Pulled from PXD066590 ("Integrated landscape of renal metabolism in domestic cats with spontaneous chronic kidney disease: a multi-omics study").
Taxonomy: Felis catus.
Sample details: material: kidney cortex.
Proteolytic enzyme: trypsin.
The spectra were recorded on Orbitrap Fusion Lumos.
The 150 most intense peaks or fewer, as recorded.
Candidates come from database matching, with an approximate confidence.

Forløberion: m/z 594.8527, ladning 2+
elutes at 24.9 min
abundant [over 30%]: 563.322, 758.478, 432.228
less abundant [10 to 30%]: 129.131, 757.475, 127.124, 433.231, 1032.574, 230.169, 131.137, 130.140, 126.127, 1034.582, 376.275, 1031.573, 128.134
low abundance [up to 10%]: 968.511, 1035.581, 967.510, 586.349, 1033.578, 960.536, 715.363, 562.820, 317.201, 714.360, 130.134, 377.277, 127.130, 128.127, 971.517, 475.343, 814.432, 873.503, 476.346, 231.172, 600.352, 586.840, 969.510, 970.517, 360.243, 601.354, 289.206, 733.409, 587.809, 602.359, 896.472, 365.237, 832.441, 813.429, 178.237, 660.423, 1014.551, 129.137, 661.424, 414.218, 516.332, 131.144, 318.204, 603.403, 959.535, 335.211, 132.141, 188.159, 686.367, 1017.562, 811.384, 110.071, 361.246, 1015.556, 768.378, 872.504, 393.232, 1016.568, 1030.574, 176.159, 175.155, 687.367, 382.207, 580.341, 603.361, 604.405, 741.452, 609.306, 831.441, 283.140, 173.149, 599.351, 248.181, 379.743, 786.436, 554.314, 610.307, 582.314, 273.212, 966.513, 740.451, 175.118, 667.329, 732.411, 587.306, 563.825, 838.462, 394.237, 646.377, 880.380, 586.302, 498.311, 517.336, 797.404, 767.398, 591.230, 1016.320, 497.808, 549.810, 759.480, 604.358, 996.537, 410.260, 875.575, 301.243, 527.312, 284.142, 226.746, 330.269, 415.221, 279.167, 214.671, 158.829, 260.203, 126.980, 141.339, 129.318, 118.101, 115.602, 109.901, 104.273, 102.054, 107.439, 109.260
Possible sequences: {"(tmt)-SDPGQVK(tmt)": "99%"}
Monoisotopic mass: 1187.6916 Da | Error: -0.6 ppm | Matched intensity: 46% | Organism: Felis catus | Order taken from the database: none
Fragment assignments: 126.127 (reporter ion), 127.124 (reporter ion), 127.130 (reporter ion), 128.127 (reporter ion), 128.134 (reporter ion), 129.131 (reporter ion), 129.137 (reporter ion), 130.134 (reporter ion), 130.140 (reporter ion), 131.137 (reporter ion), 131.144 (reporter ion), 132.141 (reporter ion isotope), 230.169 (whole tag), 231.172 (whole tag isotope), 283.140 (int PGQ), 289.206 (a1), 317.201 (b1), 318.204 (b1 isotope), 376.275 (y1), 377.277 (y1 isotope), 382.207 (int PGQV), 414.218 (b2-H2O), 415.221 (b2-H2O isotope), 432.228 (b2), 433.231 (b2 isotope), 475.343 (y2), 586.302 (b4), 603.403 (y3), 604.405 (y3 isotope), 660.423 (y4), 686.367 (a5), 687.367 (a5 isotope), 714.360 (b5), 740.451 (y5-NH3), 757.475 (y5), 813.429 (b6), 872.504 (y6)